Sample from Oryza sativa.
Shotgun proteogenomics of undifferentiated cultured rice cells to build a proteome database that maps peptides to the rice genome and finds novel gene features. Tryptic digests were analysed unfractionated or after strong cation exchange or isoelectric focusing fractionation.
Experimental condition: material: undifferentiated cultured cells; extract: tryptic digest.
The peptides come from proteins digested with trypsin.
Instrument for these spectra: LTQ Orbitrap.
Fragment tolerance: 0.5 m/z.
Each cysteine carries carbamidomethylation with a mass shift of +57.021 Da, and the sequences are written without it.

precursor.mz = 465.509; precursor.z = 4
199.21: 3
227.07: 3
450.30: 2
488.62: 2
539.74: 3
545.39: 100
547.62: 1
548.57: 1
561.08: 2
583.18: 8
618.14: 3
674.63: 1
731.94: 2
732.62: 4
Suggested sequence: IIGIDLNANRFEEARK
Confidence: high
Competing matches: none found
Modifications: none
Chemical formula: C81H135N25O25
Share of listed intensity explained: 81%
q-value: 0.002
Residues whose order the peaks leave open: G3-L6, N7-K16
Ion assignments: 199.21 (a2), 227.07 (b2), 545.39 (y14+++), 618.14 (y10++)